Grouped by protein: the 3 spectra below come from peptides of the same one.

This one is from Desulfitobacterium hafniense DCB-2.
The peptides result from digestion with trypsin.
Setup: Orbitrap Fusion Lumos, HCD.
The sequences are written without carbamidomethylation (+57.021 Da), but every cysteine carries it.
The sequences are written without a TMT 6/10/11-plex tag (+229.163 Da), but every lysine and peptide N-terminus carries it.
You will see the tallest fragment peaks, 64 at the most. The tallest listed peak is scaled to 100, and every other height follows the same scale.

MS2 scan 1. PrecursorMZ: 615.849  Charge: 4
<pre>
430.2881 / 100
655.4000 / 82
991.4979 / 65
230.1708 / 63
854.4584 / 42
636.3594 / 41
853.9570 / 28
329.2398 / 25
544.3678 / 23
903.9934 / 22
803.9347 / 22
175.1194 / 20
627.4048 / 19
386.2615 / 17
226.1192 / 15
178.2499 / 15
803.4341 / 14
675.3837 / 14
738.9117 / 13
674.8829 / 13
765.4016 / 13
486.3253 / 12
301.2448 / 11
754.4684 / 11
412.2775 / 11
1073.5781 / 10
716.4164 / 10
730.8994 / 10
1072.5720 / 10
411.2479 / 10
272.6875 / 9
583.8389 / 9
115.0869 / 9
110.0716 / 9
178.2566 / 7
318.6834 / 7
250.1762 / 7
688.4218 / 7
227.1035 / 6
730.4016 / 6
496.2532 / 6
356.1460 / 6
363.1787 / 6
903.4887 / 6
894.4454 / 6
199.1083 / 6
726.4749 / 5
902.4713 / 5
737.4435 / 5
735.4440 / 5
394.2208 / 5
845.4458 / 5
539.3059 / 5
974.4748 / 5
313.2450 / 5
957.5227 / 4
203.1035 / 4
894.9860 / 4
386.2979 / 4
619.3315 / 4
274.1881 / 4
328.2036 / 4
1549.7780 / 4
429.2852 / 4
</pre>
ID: VTPQVTEQKPEEPQHVR
ID confidence: 99%
Ions assigned: imm. H at 110.07; y1 at 175.12; internal TP at 199.11; internal PQ at 226.12; internal PE at 227.10; whole tag at 230.17; y2 at 274.19; a1 at 301.24; y5^2 at 318.68; b1 at 329.24; internal PEE at 356.15; internal PQH at 363.18; y3-NH3 at 394.22; y3 at 411.25; b2-H2O at 412.28; b2 at 430.29; internal QK at 486.33; y8^2 at 496.25; y4 at 539.31; y5-NH3 at 619.33; a4 at 627.40; y5 at 636.36; b4 at 655.40; y9^2 at 674.88; y9^2 isotope at 675.38; internal TEQK at 716.42; a5 at 726.47; y10-NH3^2 at 730.40; y10-NH3^2 isotope at 730.90; b9^2 at 735.44; b5-NH3 at 737.44; y10^2 at 738.91; b5 at 754.47; y6 at 765.40; y11^2 at 803.43; y11^2 isotope at 803.93; y12-NH3^2 at 845.45; y12^2 at 853.96; y12^2 isotope at 854.46; y7 at 894.45; y13-NH3^2 at 894.99; y13^2 at 903.49; y8-NH3 at 974.47; y8 at 991.50

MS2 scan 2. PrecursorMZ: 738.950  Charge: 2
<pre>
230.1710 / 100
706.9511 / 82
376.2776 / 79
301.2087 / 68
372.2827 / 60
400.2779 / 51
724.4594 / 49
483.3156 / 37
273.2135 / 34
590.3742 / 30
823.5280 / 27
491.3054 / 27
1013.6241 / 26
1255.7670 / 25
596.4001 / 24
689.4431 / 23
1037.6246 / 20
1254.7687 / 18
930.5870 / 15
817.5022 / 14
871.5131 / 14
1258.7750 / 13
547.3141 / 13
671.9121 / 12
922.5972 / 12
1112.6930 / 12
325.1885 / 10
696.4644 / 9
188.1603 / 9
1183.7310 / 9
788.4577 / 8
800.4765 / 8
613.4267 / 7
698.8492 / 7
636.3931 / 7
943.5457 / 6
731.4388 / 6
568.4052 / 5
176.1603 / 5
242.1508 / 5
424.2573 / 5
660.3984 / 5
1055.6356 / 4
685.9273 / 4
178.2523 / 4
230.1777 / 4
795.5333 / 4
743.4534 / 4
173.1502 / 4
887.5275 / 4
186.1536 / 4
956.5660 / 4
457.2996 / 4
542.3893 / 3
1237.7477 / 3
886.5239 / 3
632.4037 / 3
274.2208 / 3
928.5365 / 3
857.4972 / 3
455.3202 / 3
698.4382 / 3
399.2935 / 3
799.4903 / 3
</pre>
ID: AVM(+15.99)LQVVDK
ID confidence: 99%
Ions assigned: whole tag at 230.17; internal LQ at 242.15; a1 at 273.21; b1 at 301.21; a2 at 372.28; y1 at 376.28; b2 at 400.28; b3-CH4SO at 483.32; y2 at 491.31; b3 at 547.31; y3 at 590.37; b4-CH4SO at 596.40; a4 at 632.40; b4 at 660.40; y4 at 689.44; precursor-CH4SO^2 at 706.95; b5-CH4SO at 724.46; b5 at 788.46; y5-H2O at 799.49; y5-NH3 at 800.48; y5 at 817.50; b6-CH4SO at 823.53; b6 at 887.53; b7-CH4SO at 922.60; y6 at 930.59; y7-CH4SO at 1013.62; b8-CH4SO at 1037.62; y8-CH4SO at 1112.69

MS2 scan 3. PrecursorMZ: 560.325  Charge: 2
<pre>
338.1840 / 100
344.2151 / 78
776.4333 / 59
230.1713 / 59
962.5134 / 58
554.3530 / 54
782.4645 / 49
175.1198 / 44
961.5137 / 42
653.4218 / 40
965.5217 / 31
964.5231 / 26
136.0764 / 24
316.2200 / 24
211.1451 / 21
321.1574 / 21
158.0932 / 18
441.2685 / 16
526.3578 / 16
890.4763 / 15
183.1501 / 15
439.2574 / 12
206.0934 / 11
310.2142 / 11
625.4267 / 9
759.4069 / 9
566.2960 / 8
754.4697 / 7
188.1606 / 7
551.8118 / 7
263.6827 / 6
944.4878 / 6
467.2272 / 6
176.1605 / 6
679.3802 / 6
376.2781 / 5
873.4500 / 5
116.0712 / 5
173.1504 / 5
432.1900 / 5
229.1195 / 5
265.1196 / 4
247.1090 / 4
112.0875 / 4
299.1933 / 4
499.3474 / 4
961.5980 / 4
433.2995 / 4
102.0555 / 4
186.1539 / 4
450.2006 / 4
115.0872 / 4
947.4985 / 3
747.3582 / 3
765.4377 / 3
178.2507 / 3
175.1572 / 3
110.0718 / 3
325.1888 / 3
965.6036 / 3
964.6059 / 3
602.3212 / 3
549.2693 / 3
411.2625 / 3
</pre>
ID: NPLVEYR
ID confidence: 99%
Ions assigned: imm. E at 102.06; imm. R-NH3 at 112.09; imm. Y at 136.08; y1-NH3 at 158.09; y1 at 175.12; internal PL-CO at 183.15; internal PL at 211.15; internal VE at 229.12; whole tag at 230.17; internal PLV at 310.21; a1 at 316.22; y2-NH3 at 321.16; y2 at 338.18; b1 at 344.22; internal PLVE at 439.26; b2 at 441.27; y3-NH3 at 450.20; y3 at 467.23; a3 at 526.36; y4-NH3 at 549.27; precursor-NH3^2 at 551.81; b3 at 554.35; y4 at 566.30; internal PLVEY at 602.32; a4 at 625.43; b4 at 653.42; y5 at 679.38; a5 at 754.47; y6-NH3 at 759.41; b5-NH3 at 765.44; y6 at 776.43; b5 at 782.46

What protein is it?
Protein translocase subunit SecA (secA, Q24MT3).

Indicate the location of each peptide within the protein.
AVMLQVVDK (713-721), NPLVEYR (746-752), VTPQVTEQKPEEPQHVR (777-793).

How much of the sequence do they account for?
In residues: 33 of 834, or 4%.